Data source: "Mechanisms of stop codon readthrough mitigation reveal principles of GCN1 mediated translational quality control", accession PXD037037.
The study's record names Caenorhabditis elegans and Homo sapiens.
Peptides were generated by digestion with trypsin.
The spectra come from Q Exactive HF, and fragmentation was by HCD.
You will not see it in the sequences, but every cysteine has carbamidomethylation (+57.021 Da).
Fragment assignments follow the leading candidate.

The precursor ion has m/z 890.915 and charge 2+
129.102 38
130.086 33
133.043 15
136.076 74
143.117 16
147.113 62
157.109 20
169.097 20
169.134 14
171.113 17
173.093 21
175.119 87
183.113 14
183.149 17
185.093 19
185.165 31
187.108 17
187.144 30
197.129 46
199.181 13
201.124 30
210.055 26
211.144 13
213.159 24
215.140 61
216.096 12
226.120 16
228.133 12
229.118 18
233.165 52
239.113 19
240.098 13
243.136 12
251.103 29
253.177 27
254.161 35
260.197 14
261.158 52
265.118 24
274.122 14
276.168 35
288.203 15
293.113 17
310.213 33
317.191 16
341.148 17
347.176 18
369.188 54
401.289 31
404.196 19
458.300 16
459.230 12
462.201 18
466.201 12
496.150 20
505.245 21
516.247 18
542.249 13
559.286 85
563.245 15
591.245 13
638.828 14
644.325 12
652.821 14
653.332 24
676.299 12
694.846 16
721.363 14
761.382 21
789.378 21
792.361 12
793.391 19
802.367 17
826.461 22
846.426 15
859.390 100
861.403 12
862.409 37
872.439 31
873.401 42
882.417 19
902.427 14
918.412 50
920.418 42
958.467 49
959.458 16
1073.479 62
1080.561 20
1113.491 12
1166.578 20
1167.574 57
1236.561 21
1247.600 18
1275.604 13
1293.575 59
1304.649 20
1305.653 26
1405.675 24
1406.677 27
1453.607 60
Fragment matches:
* 175.119 = y1
* 276.168 = y2
* 559.286 = y5
* 802.367 = y7
* 859.390 = y8
* 958.467 = y9
* 1073.479 = y10
* 1236.561 = y11
* 1293.575 = y12
* 1453.607 = y13
* 215.140 = b2
* 157.109 = y1-H2O
* 542.249 = y5-NH3
* 197.129 = b2-H2O
* 310.213 = b3-H2O
* 187.144 = a2
* 341.148 = internal NEP
* 496.150 = internal CGYD
* 133.043 = Imm-C(cam)
* 136.076 = Imm-Y
Best match: ITICGYDVGNEPGETR
Confidence: confident, 99%
Modified residues: only the fixed ones | Formula: C74H117N21O28S | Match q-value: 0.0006 | Source protein: ABC transporter ced-7 (ced-7, P34358) | Location: 604-619 | Organism: Caenorhabditis elegans